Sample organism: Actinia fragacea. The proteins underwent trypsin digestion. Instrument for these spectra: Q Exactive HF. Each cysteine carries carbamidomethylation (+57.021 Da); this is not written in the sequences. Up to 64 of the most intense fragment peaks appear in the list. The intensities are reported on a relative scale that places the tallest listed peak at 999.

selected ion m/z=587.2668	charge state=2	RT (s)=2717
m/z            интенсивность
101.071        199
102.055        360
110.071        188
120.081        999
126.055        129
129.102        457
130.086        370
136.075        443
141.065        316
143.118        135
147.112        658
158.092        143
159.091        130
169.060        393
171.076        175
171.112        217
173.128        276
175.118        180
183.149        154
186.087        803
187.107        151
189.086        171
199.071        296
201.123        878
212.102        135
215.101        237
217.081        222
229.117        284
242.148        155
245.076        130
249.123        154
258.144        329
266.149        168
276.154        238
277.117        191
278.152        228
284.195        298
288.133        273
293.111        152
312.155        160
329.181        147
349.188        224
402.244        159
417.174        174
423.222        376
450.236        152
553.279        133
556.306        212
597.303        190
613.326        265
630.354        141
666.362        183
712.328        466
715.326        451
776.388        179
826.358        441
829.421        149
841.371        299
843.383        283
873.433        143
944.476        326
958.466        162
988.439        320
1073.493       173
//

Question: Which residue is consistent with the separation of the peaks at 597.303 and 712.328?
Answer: The separation is 115.025, consistent with aspartate (D) at residue mass 115.027.

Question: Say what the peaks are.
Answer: 147.112 -> y1 +K; 278.152 -> y2 +M; 349.188 -> y3 +A; 450.236 -> y4 +T; 597.303 -> y5 +F; 712.328 -> y6 +D; 841.371 -> y7 +E; 988.439 -> y8 +F; 186.087 -> b2 +AN; 129.102 -> y1-H2O; 130.086 -> y1-NH3; 169.060 -> b2-NH3; 158.092 -> a2; 102.055 -> imm. E; 120.081 -> imm. F

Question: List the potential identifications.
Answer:
* ANFEDFTAMK: 0.99

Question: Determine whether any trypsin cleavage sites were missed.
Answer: None were missed.

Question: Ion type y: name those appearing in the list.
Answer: y1, y2, y3, y4, y5, y6, y7 and y8.